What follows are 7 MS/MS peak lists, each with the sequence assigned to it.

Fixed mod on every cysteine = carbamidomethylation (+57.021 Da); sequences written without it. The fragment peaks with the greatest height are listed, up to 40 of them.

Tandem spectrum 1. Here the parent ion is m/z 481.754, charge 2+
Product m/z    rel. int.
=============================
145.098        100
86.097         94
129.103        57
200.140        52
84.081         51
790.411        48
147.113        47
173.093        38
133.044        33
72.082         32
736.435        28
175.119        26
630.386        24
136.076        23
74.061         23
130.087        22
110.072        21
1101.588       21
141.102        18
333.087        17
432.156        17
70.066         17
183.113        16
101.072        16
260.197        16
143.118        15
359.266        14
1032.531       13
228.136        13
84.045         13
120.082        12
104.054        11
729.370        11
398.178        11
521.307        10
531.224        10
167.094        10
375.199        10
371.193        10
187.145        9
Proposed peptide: TACGDVVIK
Match confidence: 99%
Modifications: only the fixed ones; Taxon: Sordaria macrospora
Explained peaks: y1 = 147.113, y2 = 260.197, y3 = 359.266, y6 = 630.386, y7 = 790.411, b2 = 173.093, y1-H2O = 129.103, y1-NH3 = 130.087, a1 = 74.061, a2 = 145.098, internal-CGD = 333.087, internal-GDVV = 371.193, internal-CGDV = 432.156, V immonium = 72.082, K-NH3 immonium = 84.081, L/I immonium = 86.097, C(cam) immonium = 133.044

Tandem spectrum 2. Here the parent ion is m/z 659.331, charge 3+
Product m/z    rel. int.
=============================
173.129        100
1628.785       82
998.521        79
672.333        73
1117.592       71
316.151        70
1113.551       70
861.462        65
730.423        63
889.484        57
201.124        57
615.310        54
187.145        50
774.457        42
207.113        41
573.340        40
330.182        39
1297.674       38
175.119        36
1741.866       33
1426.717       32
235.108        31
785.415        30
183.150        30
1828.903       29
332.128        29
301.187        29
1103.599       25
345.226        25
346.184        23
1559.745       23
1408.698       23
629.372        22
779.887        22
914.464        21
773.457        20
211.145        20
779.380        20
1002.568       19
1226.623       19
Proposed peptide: FSLAMEAIDHMTGLLGNR
Match confidence: 99%
Modifications: none; Taxon: Sordaria macrospora
Explained peaks: y1 = 175.119, y3 = 346.184, y6 = 629.372, y7 = 730.423, y8 = 861.462, y9 = 998.521, y10 = 1113.551, y11 = 1226.623, y12 = 1297.674, y13 = 1426.717, y14^2 = 779.380, y15 = 1628.785, y16 = 1741.866, y17 = 1828.903, b2 = 235.108, y13-H2O = 1408.698, b3-H2O = 330.182, a2 = 207.113, internal-SL-CO = 173.129, internal-SL = 201.124, internal-AME = 332.128, y14^2 13C = 779.887

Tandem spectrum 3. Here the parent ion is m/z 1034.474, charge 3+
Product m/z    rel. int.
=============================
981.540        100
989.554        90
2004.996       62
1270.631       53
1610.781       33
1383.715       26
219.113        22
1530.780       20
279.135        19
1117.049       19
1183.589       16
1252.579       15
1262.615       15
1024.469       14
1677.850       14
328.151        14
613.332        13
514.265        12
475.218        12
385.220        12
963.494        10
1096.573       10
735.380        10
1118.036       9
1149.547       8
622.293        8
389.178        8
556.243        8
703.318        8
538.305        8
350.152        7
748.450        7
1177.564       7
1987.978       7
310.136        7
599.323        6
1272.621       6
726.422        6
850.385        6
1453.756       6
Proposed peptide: AFMTDDGMPMPTEFFLSSDPSAIVEHTK
Match confidence: 99%
Modifications: none; Taxon: Sordaria macrospora
Explained peaks: y3 = 385.220, y4 = 514.265, y5 = 613.332, y6 = 726.422, y9 = 981.540, y10 = 1096.573, y11 = 1183.589, y12 = 1270.631, y13 = 1383.715, y14 = 1530.780, y15 = 1677.850, y18 = 2004.996, y20^2 = 1117.049, b2 = 219.113, b3 = 350.152, y18-NH3 = 1987.978, internal-PTE = 328.151, internal-PTEF = 475.218, internal-PMPTE = 556.243, internal-PTEFF = 622.293, internal-PMPTEF = 703.318

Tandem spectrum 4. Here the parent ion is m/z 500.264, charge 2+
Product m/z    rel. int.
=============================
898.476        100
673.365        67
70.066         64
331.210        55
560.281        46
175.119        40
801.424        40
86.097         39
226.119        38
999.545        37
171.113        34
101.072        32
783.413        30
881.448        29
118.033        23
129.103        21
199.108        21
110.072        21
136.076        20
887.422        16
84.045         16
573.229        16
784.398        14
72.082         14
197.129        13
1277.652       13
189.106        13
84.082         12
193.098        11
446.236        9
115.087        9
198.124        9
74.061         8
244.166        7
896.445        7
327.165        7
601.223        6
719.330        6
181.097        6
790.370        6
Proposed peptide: TPQINDGVR
Match confidence: 99%
Modifications: none; Taxon: Sordaria macrospora
Explained peaks: y1 = 175.119, y3 = 331.210, y4 = 446.236, y5 = 560.281, y6 = 673.365, y7 = 801.424, y8 = 898.476, b2 = 199.108, b3 = 327.165, y7-H2O = 783.413, y7-NH3 = 784.398, y8-NH3 = 881.448, b2-H2O = 181.097, a1 = 74.061, a2 = 171.113, internal-PQ-CO = 198.124, internal-PQ = 226.119, P immonium = 70.066, V immonium = 72.082, Q-NH3 immonium = 84.045, L/I immonium = 86.097, Q immonium = 101.072

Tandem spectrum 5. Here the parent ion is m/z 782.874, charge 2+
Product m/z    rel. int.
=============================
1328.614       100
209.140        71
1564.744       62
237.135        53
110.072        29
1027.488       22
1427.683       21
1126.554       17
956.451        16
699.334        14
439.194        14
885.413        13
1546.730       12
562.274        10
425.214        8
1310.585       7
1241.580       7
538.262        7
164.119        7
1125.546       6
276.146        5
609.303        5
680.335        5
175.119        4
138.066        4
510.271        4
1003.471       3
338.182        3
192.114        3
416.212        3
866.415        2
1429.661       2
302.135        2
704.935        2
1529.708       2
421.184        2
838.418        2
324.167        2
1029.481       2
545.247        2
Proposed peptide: HVSDVAAWHHSYR
Match confidence: 99%
Modifications: none; Taxon: Sordaria macrospora
Explained peaks: y1 = 175.119, y2 = 338.182, y3 = 425.214, y4 = 562.274, y5 = 699.334, y6 = 885.413, y7 = 956.451, y8 = 1027.488, y9 = 1126.554, y10 = 1241.580, y11 = 1328.614, y12 = 1427.683, b2 = 237.135, b3 = 324.167, b4 = 439.194, b5 = 538.262, b6 = 609.303, b7 = 680.335, b8 = 866.415, b9 = 1003.471, y4-NH3 = 545.247, b4-H2O = 421.184, a2 = 209.140, a5 = 510.271, a8 = 838.418, p = 1564.744, internal-VSD = 302.135, H immonium = 110.072

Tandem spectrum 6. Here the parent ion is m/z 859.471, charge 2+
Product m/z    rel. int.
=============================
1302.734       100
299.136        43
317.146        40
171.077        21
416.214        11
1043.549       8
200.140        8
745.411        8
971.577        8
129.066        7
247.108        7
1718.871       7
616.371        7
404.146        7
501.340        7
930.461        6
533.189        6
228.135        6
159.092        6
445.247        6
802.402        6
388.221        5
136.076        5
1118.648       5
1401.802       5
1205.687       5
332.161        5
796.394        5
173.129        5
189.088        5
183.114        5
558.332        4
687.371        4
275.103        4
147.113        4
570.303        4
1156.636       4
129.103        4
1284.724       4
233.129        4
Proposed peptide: STQVPSFLLEDQLLK
Match confidence: 99%
Modifications: none; Taxon: Sordaria macrospora
Explained peaks: y1 = 147.113, y4 = 501.340, y5 = 616.371, y6 = 745.411, y8 = 971.577, y9 = 1118.648, y10 = 1205.687, y11 = 1302.734, y12 = 1401.802, b2 = 189.088, b3 = 317.146, b4 = 416.214, y1-H2O = 129.103, y11-H2O = 1284.724, b2-H2O = 171.077, b3-H2O = 299.136, a4 = 388.221, internal-QV-CO = 200.140, internal-QV = 228.135, internal-PSF = 332.161, internal-PSFL = 445.247, internal-PSFLL = 558.332, internal-PSFLLE = 687.371

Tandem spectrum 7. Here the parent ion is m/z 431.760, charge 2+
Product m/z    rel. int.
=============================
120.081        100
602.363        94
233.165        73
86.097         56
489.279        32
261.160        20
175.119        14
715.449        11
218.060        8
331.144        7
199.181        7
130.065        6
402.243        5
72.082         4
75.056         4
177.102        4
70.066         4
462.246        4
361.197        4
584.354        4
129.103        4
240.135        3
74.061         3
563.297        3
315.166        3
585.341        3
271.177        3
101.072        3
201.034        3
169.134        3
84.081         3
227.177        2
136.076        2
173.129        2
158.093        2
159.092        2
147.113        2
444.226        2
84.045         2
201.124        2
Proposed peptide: FLLSNLR
Match confidence: 99%
Modifications: none; Taxon: Sordaria macrospora
Explained peaks: y1 = 175.119, y3 = 402.243, y4 = 489.279, y5 = 602.363, y6 = 715.449, b2 = 261.160, y1-NH3 = 158.093, y2-NH3 = 271.177, y5-H2O = 584.354, y5-NH3 = 585.341, a2 = 233.165, internal-LS-CO = 173.129, internal-LL-CO = 199.181, internal-LS = 201.124, internal-LL = 227.177, internal-LSN = 315.166, L/I immonium = 86.097, F immonium = 120.081

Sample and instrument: The sample originates from Sordaria macrospora. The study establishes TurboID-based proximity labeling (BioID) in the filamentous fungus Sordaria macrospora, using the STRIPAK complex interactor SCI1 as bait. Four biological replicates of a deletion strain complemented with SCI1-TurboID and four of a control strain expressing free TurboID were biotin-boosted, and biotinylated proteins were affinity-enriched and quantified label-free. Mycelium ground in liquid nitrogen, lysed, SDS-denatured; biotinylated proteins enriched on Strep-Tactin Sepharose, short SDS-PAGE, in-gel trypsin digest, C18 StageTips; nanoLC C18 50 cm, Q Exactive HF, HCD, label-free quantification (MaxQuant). Digest: trypsin. Which instrument? Q Exactive HF. These are deconvoluted peaks, so an ion of higher charge, the precursor included, can appear at its 1+ m/z.